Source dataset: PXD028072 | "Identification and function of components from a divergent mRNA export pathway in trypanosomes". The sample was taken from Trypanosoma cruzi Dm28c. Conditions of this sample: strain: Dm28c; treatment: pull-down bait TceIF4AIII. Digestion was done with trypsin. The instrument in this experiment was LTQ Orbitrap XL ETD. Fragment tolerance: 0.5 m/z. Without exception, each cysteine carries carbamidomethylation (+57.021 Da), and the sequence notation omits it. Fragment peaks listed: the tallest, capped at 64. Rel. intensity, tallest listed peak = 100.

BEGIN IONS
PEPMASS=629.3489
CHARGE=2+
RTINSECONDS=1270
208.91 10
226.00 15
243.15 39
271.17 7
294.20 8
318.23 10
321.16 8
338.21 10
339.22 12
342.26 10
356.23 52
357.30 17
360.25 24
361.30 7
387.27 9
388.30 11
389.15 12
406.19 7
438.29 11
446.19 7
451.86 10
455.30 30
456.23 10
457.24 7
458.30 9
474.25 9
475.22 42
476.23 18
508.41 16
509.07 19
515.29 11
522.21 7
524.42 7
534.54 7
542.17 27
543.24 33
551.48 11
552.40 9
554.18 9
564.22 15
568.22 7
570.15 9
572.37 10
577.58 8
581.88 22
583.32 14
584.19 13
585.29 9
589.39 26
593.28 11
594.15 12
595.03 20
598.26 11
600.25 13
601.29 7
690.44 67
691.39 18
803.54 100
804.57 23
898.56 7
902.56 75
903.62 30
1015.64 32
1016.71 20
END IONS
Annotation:
y3	360.25
y4	475.22
y5	589.39
y6	690.44
y7	803.54
y8	902.56
y8(2+)	451.86
y9	1015.64
y9(2+)	508.41
b2	243.15
b3	356.23
b4	455.30
b8	898.56
y3-H2O	342.26
y4-NH3	458.30
b3-H2O	338.21
b3-NH3	339.22
b4-NH3	438.29
y10(2+) or y5-NH3	572.37
b3 M+1	357.30
y3 M+1	361.30
b4 M+1	456.23
y4 M+1	476.23
y6 M+1	691.39
y7 M+1	804.57
y8 M+1	903.62
y9 M+1	1016.71
Proposed sequence: NQIVLTNDKGR [tentative] or NQIVITNDKGR [tentative]
Neutral mass: 1256.683 Da